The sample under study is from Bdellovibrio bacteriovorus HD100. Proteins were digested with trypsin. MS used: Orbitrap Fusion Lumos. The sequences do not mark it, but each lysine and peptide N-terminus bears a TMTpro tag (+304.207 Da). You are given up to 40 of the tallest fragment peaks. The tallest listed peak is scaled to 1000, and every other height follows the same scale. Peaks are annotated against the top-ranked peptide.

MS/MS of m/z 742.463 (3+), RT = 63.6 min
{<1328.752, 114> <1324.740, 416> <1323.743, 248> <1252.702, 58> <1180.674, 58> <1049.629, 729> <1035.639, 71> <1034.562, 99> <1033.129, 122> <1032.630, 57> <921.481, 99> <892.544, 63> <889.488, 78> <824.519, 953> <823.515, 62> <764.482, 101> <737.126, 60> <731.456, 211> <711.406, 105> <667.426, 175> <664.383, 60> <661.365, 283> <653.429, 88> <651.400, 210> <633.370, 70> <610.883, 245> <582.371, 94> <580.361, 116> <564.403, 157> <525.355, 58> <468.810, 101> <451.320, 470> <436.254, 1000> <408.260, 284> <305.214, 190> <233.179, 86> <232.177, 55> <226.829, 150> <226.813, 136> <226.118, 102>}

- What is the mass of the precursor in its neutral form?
  It is 2224.367 Da, since (m/z − 1.00728) × 3 gives that value.

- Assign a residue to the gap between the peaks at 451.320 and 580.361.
  Difference 129.041, in line with glutamate (E) (residue mass 129.043).

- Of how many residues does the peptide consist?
  The peptide is 13 residues long.

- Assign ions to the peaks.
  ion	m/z
y1	451.32
y2	580.36
y3	651.40
y4	764.48
y5	892.54
b4^2+	468.81
b5^2+	525.36
b6^2+	582.37
b7^2+	610.88
b8^2+	667.43
b9^2+	731.46
b11^2+	823.52
whole tag	305.21

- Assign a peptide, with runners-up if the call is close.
  KGAALNGIQIAEK
How sure: 99%
Not ruled out: none
Further peaks fit a co-eluting peptide: MPQPYIK [z=2] - y2 564.40, b3 661.37, y4 824.52, b5 921.48, b6 1034.56, y6 1049.63